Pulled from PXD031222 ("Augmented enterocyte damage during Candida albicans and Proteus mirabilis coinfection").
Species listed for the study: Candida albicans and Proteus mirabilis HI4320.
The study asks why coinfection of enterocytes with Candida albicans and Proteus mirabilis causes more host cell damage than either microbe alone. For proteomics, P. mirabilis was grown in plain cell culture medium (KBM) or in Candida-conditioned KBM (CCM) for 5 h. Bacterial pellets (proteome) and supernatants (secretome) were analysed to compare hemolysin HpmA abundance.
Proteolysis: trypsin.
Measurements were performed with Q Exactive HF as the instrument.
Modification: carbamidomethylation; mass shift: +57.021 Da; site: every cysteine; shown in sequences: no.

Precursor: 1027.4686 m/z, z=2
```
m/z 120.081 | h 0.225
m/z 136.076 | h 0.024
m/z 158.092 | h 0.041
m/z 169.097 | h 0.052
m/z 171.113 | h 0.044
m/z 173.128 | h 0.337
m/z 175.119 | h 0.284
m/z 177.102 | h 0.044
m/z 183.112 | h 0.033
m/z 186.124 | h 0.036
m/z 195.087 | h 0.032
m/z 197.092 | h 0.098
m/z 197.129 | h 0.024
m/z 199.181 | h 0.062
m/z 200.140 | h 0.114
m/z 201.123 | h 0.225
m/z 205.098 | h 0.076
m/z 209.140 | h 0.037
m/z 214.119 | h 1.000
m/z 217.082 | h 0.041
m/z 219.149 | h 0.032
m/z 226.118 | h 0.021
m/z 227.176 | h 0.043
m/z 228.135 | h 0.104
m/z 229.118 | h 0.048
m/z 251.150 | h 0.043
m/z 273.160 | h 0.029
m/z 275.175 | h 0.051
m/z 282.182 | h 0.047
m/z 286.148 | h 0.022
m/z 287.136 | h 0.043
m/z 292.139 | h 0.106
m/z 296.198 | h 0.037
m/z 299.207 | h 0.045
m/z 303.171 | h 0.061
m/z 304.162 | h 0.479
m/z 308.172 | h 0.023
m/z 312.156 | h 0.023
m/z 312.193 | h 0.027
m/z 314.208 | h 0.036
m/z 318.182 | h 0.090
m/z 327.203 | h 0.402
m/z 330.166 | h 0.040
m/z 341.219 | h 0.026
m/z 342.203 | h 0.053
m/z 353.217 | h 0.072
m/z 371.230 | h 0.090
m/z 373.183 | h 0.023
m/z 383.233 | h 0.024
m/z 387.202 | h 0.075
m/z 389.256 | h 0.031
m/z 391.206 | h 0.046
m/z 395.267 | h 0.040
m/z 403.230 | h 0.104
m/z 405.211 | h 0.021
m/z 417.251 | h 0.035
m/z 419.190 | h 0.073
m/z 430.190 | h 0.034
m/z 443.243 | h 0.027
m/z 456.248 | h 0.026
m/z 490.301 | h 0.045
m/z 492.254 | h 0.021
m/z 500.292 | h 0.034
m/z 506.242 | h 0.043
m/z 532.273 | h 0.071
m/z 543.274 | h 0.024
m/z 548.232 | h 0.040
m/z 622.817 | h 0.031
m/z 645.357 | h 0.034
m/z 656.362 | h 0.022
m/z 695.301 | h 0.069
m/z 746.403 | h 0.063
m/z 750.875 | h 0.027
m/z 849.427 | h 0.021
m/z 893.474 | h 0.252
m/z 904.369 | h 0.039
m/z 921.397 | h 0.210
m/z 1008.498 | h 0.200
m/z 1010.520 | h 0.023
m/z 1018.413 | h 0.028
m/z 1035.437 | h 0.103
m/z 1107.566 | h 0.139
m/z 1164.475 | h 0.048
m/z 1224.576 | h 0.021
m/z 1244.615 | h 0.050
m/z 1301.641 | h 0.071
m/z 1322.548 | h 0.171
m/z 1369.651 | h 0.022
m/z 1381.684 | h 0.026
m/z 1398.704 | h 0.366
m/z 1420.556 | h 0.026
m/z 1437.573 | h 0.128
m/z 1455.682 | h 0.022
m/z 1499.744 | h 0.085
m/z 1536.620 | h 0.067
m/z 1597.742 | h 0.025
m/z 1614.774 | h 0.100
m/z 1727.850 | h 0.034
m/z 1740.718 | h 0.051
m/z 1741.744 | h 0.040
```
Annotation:
* 175.119 = y(1) +R
* 304.162 = y(2) +E
* 419.190 = y(3) +D
* 548.232 = y(4) +E
* 695.301 = y(5) +F
* 921.397 = y(7) +PE
* 1035.437 = y(8) +N
* 1164.475 = y(9) +E
* 1322.548 = y(11) +GT
* 1437.573 = y(12) +D
* 1740.718 = y(15) +GFV
* 201.123 = b(2) +SI
* 314.208 = b(3) +I
* 371.230 = b(4) +G
* 158.092 = y(1)-NH3
* 286.148 = y(2)-H2O
* 287.136 = y(2)-NH3
* 904.369 = y(7)-NH3
* 1018.413 = y(8)-NH3
* 1420.556 = y(12)-NH3
* 183.112 = b(2)-H2O
* 296.198 = b(3)-H2O
* 353.217 = b(4)-H2O
* 500.292 = b(5)-H2O
* 173.128 = a(2)
* 318.182 = int IGF
* 417.251 = int IGFV
* 120.081 = immonium F
Possible sequences:
- SIIGFVDGTENPEFEDER, 0.99
Modifications: none
Theoretical neutral mass: 2052.9276 Da
Explained intensity: 37%
Bonds covered: 13 of 17
Species: Proteus mirabilis
Probable second peptide in the scan: VNIIDTPGHVDFTIEVER (2+), giving b(2) 214.119, b(3) 327.203, y(3) 403.230, y(4) 532.273, y(5) 645.357, b(6) 656.362, y(6) 746.403, y(7) 893.474, y(8) 1008.498, y(9) 1107.566, y(11) 1301.641, y(12) 1398.704, y(13) 1499.744, y(14) 1614.774, y(15) 1727.850